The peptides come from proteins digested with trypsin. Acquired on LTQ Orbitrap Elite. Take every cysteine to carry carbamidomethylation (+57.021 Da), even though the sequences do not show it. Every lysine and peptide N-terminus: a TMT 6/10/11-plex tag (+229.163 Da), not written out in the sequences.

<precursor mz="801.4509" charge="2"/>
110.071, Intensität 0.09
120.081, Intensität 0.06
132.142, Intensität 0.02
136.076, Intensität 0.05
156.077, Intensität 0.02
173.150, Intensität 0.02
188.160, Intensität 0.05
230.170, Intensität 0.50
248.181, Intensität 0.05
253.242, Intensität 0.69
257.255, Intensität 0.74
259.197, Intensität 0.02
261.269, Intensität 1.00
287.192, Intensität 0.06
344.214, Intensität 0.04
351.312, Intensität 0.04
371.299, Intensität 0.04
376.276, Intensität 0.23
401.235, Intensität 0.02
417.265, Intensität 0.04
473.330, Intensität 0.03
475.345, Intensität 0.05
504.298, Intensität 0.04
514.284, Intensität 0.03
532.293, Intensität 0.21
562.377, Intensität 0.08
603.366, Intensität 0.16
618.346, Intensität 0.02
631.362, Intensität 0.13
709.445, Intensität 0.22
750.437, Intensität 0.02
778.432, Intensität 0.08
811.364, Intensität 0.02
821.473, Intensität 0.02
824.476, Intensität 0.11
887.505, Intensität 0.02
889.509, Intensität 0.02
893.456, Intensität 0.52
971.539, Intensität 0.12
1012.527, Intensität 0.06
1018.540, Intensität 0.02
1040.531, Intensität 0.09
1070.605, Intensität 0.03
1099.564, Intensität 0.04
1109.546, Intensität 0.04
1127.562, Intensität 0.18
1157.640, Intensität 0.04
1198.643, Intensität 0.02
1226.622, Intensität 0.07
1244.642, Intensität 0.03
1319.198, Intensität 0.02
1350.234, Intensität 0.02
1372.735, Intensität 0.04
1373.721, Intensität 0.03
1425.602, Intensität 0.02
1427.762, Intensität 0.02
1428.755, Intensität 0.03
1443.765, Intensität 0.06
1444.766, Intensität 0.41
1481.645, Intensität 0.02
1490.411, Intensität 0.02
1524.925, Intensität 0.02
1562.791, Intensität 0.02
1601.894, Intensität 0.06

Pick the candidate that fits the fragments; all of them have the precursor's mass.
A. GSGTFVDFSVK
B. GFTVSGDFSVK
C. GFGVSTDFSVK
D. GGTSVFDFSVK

Chosen: D (GGTSVFDFSVK).

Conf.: very strong
Fragment assignments: 376.276 -> y(1)+ | 475.345 -> y(2)+ | 562.377 -> y(3)+ | 709.445 -> y(4)+ | 824.476 -> y(5)+ | 971.539 -> y(6)+ | 1070.605 -> y(7)+ | 1157.640 -> y(8)+ | 287.192 -> b(1)+ | 344.214 -> b(2)+ | 532.293 -> b(4)+ | 631.362 -> b(5)+ | 778.432 -> b(6)+ | 893.456 -> b(7)+ | 1040.531 -> b(8)+ | 1127.562 -> b(9)+ | 1226.622 -> b(10)+ | 514.284 -> b(4)-H2O+ | 1109.546 -> b(9)-H2O+ | 259.197 -> a(1)+ | 417.265 -> a(3)+ | 504.298 -> a(4)+ | 603.366 -> a(5)+ | 750.437 -> a(6)+ | 1012.527 -> a(8)+ | 1099.564 -> a(9)+ | 1601.894 -> prec+ | 120.081 -> imm F | 230.170 -> tag ion